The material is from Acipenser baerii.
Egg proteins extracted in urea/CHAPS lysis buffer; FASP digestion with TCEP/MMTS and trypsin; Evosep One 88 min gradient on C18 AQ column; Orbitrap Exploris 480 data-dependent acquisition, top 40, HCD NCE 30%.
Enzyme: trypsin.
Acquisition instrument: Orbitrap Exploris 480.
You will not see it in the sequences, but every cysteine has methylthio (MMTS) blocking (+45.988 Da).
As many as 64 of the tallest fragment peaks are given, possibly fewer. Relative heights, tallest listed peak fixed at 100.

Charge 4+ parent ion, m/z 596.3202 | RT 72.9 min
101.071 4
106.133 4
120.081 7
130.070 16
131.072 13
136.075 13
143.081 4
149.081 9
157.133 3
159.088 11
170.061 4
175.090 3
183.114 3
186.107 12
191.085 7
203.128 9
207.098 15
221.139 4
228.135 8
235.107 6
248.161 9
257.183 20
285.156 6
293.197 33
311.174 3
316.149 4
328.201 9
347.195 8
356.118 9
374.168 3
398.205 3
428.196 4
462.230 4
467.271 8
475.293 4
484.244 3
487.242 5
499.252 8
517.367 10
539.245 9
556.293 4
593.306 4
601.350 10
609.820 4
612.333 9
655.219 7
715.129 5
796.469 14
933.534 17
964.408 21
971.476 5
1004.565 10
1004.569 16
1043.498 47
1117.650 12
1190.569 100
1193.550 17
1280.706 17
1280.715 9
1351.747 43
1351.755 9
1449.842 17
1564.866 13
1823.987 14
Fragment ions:
* 248.161 = y2 +TK
* 475.293 = y4 +QV
* 796.469 = y7 +AIH
* 933.534 = y8 +H
* 467.271 = y8 2+
* 1004.565 = y9 +A
* 1117.650 = y10 +L
* 1280.715 = y11 +Y
* 1351.747 = y12 +A
* 1564.866 = y14 +NV
* 1823.987 = y17 +TSA
* 183.114 = b2-H2O
* 228.135 = internal AGV
* 285.156 = internal ANV
* 374.168 = internal TSAN
* 101.071 = Imm-Q
* 136.075 = Imm-Y
Ranked matches:
1. ISMAGVTSANVAYLAHAIHQVTK - fairly confident
Mods: none | Chemical formula: C105H172N30O31S | Calculated mass: 2381.2525 Da | Mass error: -0.4 ppm | Cleavages seen: 10 of 22 | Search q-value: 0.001 | Residues whose order the peaks leave open: I1-V6, T7-A9, N10-V11, A17-H19, Q20-V21, T22-K23